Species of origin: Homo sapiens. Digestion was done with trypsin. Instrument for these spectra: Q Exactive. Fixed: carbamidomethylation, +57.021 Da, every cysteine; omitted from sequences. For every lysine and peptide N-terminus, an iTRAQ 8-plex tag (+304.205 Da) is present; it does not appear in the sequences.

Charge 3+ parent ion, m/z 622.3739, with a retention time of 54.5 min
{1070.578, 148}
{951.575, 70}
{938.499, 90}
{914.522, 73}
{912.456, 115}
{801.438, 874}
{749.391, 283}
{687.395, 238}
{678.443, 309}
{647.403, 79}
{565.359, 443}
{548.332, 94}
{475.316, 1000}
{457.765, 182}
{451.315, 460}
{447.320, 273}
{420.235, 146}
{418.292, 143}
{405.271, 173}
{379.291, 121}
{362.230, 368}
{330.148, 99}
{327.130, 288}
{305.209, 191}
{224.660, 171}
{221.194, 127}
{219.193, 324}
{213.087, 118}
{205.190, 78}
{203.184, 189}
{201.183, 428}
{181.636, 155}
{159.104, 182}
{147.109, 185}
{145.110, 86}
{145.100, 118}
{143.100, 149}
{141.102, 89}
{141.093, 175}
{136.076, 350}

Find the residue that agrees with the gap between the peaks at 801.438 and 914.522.
Here the gap is 113.084, a match for leucine or isoleucine (L/I) with its residue mass of 113.084.

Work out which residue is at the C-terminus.
It is lysine (K).

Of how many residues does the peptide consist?
It has 12 residues.

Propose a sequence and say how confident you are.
{"GLPDNISSVLNK": "probable"}

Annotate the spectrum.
{"475.316": "b2+", "801.438": "b5+", "451.315": "y1+", "565.359": "y2+", "362.230": "b1+", "678.443": "y3+", "327.130": "int. PDN", "447.320": "a2+", "687.395": "b4+", "305.209": "intact tag", "1070.578": "b8-H2O+", "213.087": "int. PD", "548.332": "y2-NH3+", "914.522": "b6+", "951.575": "y6+"}

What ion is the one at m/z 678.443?
For m/z 678.443, the assignment is y3+: the last 3 residues (LNK), charge 1+.

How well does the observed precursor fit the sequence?
Since the calculated m/z is 622.3699, the error works out to +6.4 ppm.